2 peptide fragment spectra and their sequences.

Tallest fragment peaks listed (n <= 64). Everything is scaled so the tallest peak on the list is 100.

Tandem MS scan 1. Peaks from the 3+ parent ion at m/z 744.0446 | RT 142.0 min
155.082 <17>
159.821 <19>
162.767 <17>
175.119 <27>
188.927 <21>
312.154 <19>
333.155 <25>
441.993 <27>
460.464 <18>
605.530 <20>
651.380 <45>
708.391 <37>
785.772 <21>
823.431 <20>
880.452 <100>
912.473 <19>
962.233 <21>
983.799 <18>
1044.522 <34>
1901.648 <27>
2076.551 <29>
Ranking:
  VPVDPSLFGQFYGGDSYIIR	90%
Fragment annotation: y1 = 175.119, int PVD = 312.154, int FGQ = 333.155, y5 = 651.380, b7 = 708.391, y7 = 823.431, y8 = 880.452, b9 = 912.473

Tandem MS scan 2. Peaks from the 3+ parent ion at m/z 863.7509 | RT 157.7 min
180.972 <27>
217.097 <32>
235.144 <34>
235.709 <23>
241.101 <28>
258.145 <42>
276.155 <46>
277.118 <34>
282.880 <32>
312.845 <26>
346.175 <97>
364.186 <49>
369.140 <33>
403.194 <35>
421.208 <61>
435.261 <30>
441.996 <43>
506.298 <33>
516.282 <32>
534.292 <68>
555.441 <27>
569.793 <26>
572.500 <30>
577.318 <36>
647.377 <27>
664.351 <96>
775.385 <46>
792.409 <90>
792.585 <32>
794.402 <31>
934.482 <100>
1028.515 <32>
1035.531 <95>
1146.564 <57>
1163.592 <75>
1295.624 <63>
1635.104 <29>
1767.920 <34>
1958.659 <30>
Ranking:
  LSYVALDFEQEMQTAAQSSTLEK	99%
Fragment annotation: y2-H2O = 258.145, y2 = 276.155, int FE = 277.118, b3-H2O = 346.175, b3 = 364.186, int SYVA = 421.208, a5 = 506.298, b5-H2O = 516.282, b5 = 534.292, y5 = 577.318, b6 = 647.377, y6 = 664.351, y7-NH3 = 775.385, y7 = 792.409, y9 = 934.482, y10 = 1035.531, y11-NH3 = 1146.564, y11 = 1163.592, b11 = 1295.624

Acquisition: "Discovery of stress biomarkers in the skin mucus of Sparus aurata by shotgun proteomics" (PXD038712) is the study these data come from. organism=Sparus aurata. Sample details: material: skin mucus; treatment: hypoxia. Enzymatic digestion was performed using trypsin. The mass spectrometer was Q Exactive.